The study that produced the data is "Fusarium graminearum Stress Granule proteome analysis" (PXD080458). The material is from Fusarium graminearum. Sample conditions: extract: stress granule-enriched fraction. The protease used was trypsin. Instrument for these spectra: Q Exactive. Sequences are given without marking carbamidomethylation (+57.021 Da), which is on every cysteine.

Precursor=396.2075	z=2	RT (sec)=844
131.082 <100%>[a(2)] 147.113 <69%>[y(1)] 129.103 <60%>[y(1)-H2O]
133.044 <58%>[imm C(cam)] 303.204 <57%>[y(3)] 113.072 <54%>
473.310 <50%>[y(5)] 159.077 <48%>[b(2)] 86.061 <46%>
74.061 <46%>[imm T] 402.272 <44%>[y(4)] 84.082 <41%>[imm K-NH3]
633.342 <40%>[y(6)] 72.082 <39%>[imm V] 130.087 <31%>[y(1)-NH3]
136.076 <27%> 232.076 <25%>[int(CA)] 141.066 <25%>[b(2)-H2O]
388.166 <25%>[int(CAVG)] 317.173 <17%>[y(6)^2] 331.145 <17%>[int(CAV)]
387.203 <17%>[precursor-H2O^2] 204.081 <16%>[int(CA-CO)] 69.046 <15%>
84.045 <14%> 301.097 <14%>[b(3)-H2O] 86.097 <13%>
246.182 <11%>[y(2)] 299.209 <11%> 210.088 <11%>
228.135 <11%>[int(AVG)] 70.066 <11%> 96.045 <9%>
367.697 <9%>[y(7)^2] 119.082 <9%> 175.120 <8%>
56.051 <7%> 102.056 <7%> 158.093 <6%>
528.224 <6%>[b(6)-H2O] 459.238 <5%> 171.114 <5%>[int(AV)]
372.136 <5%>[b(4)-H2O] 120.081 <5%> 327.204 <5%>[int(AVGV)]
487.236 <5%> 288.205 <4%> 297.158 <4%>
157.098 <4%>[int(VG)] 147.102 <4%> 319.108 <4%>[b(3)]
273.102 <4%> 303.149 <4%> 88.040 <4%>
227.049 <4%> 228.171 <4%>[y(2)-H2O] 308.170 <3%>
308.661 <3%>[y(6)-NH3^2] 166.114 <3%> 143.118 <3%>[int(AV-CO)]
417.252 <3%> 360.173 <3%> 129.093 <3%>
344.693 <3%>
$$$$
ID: GTCAVGVK, probability 99%
Molecular formula: C32H58N10O11S
Error: -0.3 ppm
Intensity explained: 75%
Bond coverage: 7 of 7
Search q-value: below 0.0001
Order taken from the database: none